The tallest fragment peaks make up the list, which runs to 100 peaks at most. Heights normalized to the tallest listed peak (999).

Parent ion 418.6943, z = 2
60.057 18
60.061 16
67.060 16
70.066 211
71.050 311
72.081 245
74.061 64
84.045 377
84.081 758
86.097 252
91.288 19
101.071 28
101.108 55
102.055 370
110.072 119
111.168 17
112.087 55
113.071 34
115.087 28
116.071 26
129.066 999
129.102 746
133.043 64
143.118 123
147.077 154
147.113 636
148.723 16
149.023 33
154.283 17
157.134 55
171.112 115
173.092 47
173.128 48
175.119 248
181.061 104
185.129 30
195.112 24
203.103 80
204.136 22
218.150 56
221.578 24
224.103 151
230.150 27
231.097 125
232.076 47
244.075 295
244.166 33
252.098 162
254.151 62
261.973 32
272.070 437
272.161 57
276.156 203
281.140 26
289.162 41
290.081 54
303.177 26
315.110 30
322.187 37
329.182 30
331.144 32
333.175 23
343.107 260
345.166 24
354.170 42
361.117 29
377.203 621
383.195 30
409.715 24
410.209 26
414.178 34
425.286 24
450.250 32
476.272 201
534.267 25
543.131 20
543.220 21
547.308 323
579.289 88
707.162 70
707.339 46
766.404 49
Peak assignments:
| m/z | ion |
|---|---|
| 72.081 | immonium V |
| 74.061 | immonium T |
| 84.045 | immonium E-18 |
| 84.081 | immonium K-17 |
| 101.108 | immonium K |
| 102.055 | a1 |
| 129.102 | y1-18 |
| 133.043 | immonium C(cam) |
| 147.113 | y1 |
| 254.151 | AVT-18 internal |
| 272.070 | b2-18 |
| 272.161 | AVT internal |
| 276.156 | y2 |
| 290.081 | b2 |
| 331.144 | C(+57.02)AV internal |
| 343.107 | b3-18 |
| 345.166 | y6-18(2+) |
| 354.170 | y6(2+) |
| 361.117 | b3 |
| 377.203 | y3 |
| 476.272 | y4 |
| 543.220 | b5-18 |
| 547.308 | y5 |
| 707.339 | y6 |
Sequence: EC(+57.02)AVTEK
Estimated probability: 0.99
Modifications: carbamidomethylation on C2
Molecular formula: C33H57N9O14S
Mass error: -0.6 ppm
Bond coverage: 6 of 6
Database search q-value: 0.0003
Source protein: Follistatin-related protein 1 (FSTL1, A0A8C0RGH3)
Protein positions: 280-286
Order not fixed by the main ion series: none

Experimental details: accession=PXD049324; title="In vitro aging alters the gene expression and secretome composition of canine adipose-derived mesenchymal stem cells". Material from Canis lupus familiaris was analysed. Sample details: strain: adipose-derived mesenchymal stem cells; material: secretome (conditioned culture medium); health: healthy donor; medium: serum-free DMEM low glucose, 48 h; extract: TCA/deoxycholate protein precipitation, trypsin digest. Protease for the digest: trypsin. Data were collected on Q Exactive Plus.